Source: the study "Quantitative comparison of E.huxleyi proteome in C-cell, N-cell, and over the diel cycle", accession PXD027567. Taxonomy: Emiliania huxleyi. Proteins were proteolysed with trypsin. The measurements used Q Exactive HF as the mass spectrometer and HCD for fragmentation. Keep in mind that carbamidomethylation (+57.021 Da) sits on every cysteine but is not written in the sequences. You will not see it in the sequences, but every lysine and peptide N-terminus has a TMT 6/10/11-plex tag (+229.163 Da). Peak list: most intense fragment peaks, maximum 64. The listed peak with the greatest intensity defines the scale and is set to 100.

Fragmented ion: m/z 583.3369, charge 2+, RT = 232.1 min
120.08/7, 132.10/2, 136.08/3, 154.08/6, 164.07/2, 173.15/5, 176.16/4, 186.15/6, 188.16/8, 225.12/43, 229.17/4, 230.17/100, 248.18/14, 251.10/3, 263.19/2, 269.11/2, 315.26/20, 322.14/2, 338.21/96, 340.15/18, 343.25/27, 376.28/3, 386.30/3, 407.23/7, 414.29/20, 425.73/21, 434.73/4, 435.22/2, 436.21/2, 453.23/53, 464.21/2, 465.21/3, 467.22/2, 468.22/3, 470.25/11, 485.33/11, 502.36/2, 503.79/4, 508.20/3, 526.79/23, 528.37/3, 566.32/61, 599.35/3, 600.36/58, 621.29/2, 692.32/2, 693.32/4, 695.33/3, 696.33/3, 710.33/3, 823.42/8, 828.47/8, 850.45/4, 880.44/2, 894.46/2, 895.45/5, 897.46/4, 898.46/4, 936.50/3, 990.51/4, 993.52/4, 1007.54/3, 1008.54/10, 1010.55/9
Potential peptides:
* IAADIDALL plus a sodium ion in place of a proton (+21.982 Da), site not determined | probable, 90%
Neutral mass: 1164.659 Da
Assignments: y1 +L at 132.10, y4 +D(na)AL at 453.23, y5 +I at 566.32, y8 +AAD at 823.42, b1 +I at 343.25, b2 +A at 414.29, b3 +A at 485.33, b4 +D at 600.36, b6 +ID(na) at 850.45, y4-18 at 435.22, a1 at 315.26, a2 at 386.30, internal ID(na)A at 322.14, whole tag at 230.17